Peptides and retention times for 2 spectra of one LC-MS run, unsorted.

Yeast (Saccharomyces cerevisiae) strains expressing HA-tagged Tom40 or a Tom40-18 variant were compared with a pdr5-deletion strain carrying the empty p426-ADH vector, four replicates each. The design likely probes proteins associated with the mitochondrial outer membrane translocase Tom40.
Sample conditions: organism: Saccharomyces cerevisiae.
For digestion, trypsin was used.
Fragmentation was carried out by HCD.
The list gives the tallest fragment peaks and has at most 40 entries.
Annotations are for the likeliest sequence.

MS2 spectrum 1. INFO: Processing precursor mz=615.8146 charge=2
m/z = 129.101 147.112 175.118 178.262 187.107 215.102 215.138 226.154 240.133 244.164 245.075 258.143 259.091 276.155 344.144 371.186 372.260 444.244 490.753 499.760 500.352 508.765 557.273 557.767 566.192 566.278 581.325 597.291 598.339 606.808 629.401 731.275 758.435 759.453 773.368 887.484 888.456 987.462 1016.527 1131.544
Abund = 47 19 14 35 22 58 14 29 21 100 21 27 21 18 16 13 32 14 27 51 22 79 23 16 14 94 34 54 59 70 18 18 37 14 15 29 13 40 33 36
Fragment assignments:
147.11: y1 +K
244.16: y2 +P
372.26: y3 +K
500.35: y4 +K
629.40: y5 +E
758.44: y6 +E
887.48: y7 +E
444.24: y7 2+
1016.53: y8 +E
508.77: y8 2+
1131.54: y9 +D
566.28: y9 2+
215.10: b2 +VD
344.14: b3 +E
731.28: b6 +EEE
987.46: b8 +KK
129.10: y1-H2O
226.15: y2-H2O
499.76: y8-H2O 2+
557.27: y9-H2O 2+
557.77: y9-NH3 2+
187.11: a2
606.81: precursor-H2O 2+
240.13: internal EK-H2O
245.08: internal DE
258.14: internal EK
259.09: internal EE
Match: VDEEEEKKPK 0.99
RT: 45.8 min

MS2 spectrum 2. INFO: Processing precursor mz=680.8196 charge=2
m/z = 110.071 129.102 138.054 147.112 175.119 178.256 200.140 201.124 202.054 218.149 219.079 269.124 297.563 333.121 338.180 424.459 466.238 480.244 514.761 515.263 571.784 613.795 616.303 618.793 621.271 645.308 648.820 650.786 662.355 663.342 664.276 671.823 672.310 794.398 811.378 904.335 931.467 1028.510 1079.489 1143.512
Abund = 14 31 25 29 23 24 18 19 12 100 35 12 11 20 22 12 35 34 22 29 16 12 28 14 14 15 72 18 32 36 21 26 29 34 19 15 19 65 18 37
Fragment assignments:
147.11: y1 +K
218.15: y2 +A
480.24: y4 +FD
794.40: y7 +NTV
931.47: y8 +H
466.24: y8 2+
1028.51: y9 +P
514.76: y9 2+
571.78: y10 2+ +N
645.31: y11 2+ +M(ox)
219.08: b2 +AM(ox)
333.12: b3 +N
129.10: y1-H2O
200.14: y2-H2O
201.12: y2-NH3
662.36: y6-H2O
663.34: y6-NH3
269.12: b3-CH4SO
1079.49: b10-CH4SO
648.82: precursor-CH4SO 2+
671.82: precursor-H2O 2+
672.31: precursor-NH3 2+
110.07: Imm-H
515.26: y9 2+ isotope
Match: AM(ox)NPHNTVFDAK 0.99
RT: 54.8 min